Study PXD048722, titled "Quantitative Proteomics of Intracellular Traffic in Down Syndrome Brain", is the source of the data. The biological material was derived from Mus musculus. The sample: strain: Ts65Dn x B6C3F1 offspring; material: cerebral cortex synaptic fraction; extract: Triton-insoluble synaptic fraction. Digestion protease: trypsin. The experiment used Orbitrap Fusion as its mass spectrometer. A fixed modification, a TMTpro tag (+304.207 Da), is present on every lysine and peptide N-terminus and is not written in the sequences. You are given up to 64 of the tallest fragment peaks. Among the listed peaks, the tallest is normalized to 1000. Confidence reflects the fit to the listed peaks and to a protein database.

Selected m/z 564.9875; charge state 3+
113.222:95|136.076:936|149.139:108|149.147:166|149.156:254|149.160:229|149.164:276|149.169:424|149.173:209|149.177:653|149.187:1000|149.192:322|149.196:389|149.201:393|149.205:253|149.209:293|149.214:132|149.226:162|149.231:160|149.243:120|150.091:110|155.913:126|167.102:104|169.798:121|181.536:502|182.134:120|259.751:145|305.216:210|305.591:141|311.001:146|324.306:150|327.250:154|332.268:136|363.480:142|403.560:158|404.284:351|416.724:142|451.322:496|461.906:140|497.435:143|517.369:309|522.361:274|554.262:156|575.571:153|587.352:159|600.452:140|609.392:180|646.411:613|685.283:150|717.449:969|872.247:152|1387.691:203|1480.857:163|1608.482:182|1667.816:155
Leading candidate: VIEAYCTSAK (0.99)
Modified residues: only the fixed ones | Elemental formula: C63[13C]14H127N13[15N]4O22S | Theoretical neutral mass: 1691.9413 Da | Precursor mass error: -0.4 ppm | Bonds covered: 7 of 9 | From protein: Rho guanine nucleotide exchange factor 7 (Arhgef7, Q9ES28) | Location: 695-704
Identified fragments: 136.076 is imm. Y | 305.216 is whole tag | 404.284 is b1 | 451.322 is y1 | 517.369 is b2 | 522.361 is y2 | 609.392 is y3 | 646.411 is b3 | 717.449 is b4